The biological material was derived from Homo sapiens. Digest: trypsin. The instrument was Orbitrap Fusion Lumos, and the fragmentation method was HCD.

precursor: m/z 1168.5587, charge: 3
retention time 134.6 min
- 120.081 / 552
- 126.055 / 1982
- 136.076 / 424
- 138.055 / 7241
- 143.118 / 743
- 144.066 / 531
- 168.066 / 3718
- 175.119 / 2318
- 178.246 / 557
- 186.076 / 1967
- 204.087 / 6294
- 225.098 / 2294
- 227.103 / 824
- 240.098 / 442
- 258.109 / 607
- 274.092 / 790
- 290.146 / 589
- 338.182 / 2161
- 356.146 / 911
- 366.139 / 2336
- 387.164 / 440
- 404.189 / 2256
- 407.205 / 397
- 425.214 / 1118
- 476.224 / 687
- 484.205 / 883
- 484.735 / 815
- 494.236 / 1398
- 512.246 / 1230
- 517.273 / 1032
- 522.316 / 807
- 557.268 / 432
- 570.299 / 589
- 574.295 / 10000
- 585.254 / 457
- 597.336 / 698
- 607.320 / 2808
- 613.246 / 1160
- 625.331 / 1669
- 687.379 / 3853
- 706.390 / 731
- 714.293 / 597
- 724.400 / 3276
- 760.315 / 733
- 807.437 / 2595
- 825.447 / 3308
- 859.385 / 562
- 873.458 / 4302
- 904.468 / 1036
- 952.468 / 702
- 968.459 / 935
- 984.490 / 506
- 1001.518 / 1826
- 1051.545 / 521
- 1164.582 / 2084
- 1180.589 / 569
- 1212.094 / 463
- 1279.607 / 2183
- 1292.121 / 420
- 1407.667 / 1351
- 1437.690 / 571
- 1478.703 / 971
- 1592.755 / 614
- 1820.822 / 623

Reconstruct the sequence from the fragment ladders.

The precursor is at m/z 1168.5587, its charge is 3+, and its neutral mass is 3502.654 Da.

y ions in order from the C-terminus, measured from water plus a proton (19.018):
y1 175.119: +156.101 = R
y2 290.146: +115.027 = D
y3 404.189: +114.043 = N
y4 517.273: +113.084 = L/I
y5 574.295: +57.022 = G
y6 687.379: +113.084 = L/I
y7 873.458: +186.079 = W
y8 1001.518: +128.060 = Q
y9 1164.582: +163.064 = Y
y10 1279.607: +115.025 = D
y11 1407.667: +128.060 = Q
y12 1478.703: +71.036 = A
y13 1592.755: +114.052 = N
y15 1820.822: +228.067 = perhaps N + N
From the last y ion up to MH+: 1682.84 = an unresolved gap

With a proton (1.007) as the starting point, the b ladder from the N-terminus reads:
b2 225.098: +224.091 = a gap that fits H + S (order open)
b3 338.182: +113.084 = L/I
b4 425.214: +87.032 = S
b5 512.246: +87.032 = S
b6 625.331: +113.085 = L/I
b7 724.400: +99.069 = V
b8 825.447: +101.047 = T
b10 1051.545: +226.098 = a gap that fits E + P (order open)
b11 1180.589: +129.044 = E
b13 1437.690: +257.101 = a gap that fits A + W, or C(+57.02) + P, or E + Q (order open)

From b 1437.690, y 1820.822 and the neutral mass: 246.16 = a gap that fits F + V (order open)

From these steps alone: (224.091 Da)LSSLVT(226.098 Da)E(257.101 Da)(246.16 Da)(228.067 Da)NAQDYQWLGLNDR. L = Leu or Ile.

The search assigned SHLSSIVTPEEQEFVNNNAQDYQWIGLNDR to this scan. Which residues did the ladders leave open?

224.091 Da is SH, whose residues add up to 224.091.
226.098 Da is PE, whose residues add up to 226.095.
257.101 Da is QE, whose residues add up to 257.101.
246.16 Da is FV, whose residues add up to 246.137.
228.067 Da is NN, whose residues add up to 228.086.
Peptide mass: 3502.639 Da (calculated).

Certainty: 99%
Matched peaks:
- 574.30: y5
- 873.46: y7
- 687.38: y6
- 825.45: b8
- 724.40: b7
- 607.32: b6-H2O
- 807.44: b8-H2O
- 175.12: y1
- 225.10: b2
- 404.19: y3
- 1279.61: y10
- 338.18: b3
- 1164.58: y9
- 1001.52: y8
- 625.33: b6
- 494.24: b5-H2O
- 1407.67: y11
- 512.25: b5
- 613.25: PEEQE internal
- 425.21: b4
- 517.27: y4
- 1478.70: y12
- 356.15: PEE internal
- 484.21: PEEQ internal
- 227.10: PE internal
- 760.32: PEEQEF internal
- 706.39: b7-H2O
- 597.34: a6
- 1820.82: y15
- 1592.76: y13
- 258.11: EQ internal
- 290.15: y2
- 1437.69: b13
- 1180.59: b11
- 120.08: F immonium
- 1051.55: b10
- 984.49: y8-NH3
- 240.10: EQ-H2O internal
- 387.16: y3-NH3
- 557.27: y5-NH3
- 136.08: Y immonium
- 407.21: b4-H2O